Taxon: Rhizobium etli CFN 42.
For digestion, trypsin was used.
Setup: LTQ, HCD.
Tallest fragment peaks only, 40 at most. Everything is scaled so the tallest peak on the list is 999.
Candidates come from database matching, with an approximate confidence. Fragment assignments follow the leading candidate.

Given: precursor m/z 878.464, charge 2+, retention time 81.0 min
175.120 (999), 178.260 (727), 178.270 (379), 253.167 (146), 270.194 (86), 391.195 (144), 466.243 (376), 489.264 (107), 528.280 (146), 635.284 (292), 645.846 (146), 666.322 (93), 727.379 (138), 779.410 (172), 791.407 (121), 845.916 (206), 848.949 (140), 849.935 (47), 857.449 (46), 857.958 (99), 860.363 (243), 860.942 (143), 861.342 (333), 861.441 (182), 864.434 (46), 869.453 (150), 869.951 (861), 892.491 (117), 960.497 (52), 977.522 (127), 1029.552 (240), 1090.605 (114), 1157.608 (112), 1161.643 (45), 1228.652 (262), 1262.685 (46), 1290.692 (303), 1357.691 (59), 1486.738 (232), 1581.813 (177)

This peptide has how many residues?
14 amino acid residues.

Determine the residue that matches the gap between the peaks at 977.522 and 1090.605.
The difference is 113.083, which corresponds to leucine or isoleucine (L/I), residue mass 113.084.

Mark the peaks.
175.120 (y1 +R), 466.243 (y3 +YQ), 666.322 (y5 +AE), 779.410 (y6 +L), 892.491 (y7 +L), 1029.552 (y8 +H), 1157.608 (y9 +Q), 1228.652 (y10 +A), 1357.691 (y11 +E), 1486.738 (y12 +E), 270.194 (b2 +LR), 528.280 (b4 +EE), 727.379 (b6 +AQ), 864.434 (b7 +H), 977.522 (b8 +L), 489.264 (b8²⁺), 1090.605 (b9 +L), 1161.643 (b10 +A), 1290.692 (b11 +E), 645.846 (b11²⁺), 1581.813 (b13 +YQ), 791.407 (b13²⁺), 253.167 (b2-NH3), 960.497 (b8-NH3), 1262.685 (a11), 869.453 (precursor-H2O²⁺), 869.951 (precursor-NH3²⁺)

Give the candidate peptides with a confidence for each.
LREEAQHLLAEYQR
P(correct): 99%

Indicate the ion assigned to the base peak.
Ion: y1. m/z: 175.120. Corresponds to the last residue (R), charge 1+.

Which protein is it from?
ATP synthase subunit b 1 (atpF1, Q2KBV8), residues 52 to 65.

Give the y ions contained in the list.
y1, y3, y5, y6, y7, y8, y9, y10, y11 and y12.